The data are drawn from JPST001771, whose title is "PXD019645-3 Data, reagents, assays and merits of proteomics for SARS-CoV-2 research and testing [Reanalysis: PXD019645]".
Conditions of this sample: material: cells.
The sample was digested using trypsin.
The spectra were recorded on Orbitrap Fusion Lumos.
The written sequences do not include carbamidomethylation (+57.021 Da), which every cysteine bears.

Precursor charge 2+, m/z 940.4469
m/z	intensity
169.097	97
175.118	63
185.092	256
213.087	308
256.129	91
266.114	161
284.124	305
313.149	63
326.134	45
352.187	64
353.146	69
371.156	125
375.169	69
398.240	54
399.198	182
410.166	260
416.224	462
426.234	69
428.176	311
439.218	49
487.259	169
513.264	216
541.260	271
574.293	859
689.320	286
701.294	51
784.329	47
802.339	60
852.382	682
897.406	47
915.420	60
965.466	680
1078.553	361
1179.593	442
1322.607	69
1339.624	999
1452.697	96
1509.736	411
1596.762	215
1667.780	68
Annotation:
- 175.118: y1+ +R
- 416.224: y4+ +PSG
- 487.259: y5+ +A
- 574.293: y6+ +S
- 689.320: y7+ +D
- 852.382: y8+ +Y
- 965.466: y9+ +L
- 1078.553: y10+ +L
- 1179.593: y11+ +T
- 1339.624: y12+ +C
- 1452.697: y13+ +I
- 1509.736: y14+ +G
- 1596.762: y15+ +S
- 213.087: b2+ +DP
- 284.124: b3+ +A
- 371.156: b4+ +S
- 428.176: b5+ +G
- 541.260: b6+ +I
- 701.294: b7+ +C
- 802.339: b8+ +T
- 915.420: b9+ +L
- 399.198: y4-NH3+
- 1322.607: y12-NH3+
- 266.114: b3-H2O+
- 353.146: b4-H2O+
- 410.166: b5-H2O+
- 784.329: b8-H2O+
- 897.406: b9-H2O+
- 185.092: a2+
- 256.129: a3+
- 513.264: a6+
- 169.097: PA internal
- 313.149: PASG internal
- 375.169: ICT internal
- 426.234: PASGI internal
Candidate peptides: {"DPASGICTLLYDSAPSGR": "99%"}
Theoretical neutral mass: 1878.8782 Da
Backbone bonds with an ion: 14 of 17
Neutral mass: 1878.879 Da
Residues whose order the peaks leave open: D1-P2, P15-G17